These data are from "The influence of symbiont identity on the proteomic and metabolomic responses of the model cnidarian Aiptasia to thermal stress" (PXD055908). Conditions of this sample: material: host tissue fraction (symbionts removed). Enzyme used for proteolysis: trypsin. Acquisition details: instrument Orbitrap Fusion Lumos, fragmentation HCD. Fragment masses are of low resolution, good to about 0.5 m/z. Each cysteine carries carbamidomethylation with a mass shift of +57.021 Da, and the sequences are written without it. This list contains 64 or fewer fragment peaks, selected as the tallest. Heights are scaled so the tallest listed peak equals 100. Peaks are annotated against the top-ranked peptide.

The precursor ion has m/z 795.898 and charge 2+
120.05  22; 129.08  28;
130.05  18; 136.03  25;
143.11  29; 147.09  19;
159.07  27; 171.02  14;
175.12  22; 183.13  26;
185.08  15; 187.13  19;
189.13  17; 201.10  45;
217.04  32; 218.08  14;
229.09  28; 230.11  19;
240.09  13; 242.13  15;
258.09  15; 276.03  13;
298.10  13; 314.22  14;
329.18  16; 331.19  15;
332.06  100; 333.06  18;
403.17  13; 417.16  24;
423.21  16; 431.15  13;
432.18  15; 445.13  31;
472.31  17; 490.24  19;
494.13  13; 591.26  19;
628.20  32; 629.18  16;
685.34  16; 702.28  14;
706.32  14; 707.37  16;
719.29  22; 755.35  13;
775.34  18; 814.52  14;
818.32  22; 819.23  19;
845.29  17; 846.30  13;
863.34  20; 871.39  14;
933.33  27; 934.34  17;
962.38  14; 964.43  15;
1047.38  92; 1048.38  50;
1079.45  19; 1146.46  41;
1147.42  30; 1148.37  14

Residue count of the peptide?
14 residues long.

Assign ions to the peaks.
332.06 is b3+; 1047.38 is y9+; 1048.38 is y9+ M+1; 1146.46 is y10+; 217.04 is b2+; 445.13 is b4+; 1147.42 is y10+ M+1; 129.08 is y1-H2O+; 933.33 is y8+; 417.16 is a4+; 719.29 is y6+; 818.32 is y7+; 147.09 is y1+; 591.26 is y5+; 490.24 is y4+; 934.34 is y8+ M+1; 258.09 is y2-H2O+; 702.28 is y6-NH3+; 276.03 is y2+

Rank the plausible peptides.
SEDLVNDVQTTLEK (prob. 0.99)

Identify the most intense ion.
m/z 332.06 is labelled b3+, which refers to the first 3 residues (SED), charge 1+.

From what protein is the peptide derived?
Bifunctional glutamate/proline--tRNA ligase (A0A913YA95), residues 1348 to 1361.

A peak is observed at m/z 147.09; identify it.
The ion y1+ accounts for m/z 147.09: the last residue (K), charge 1+.

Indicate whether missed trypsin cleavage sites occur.
Missed cleavages: none.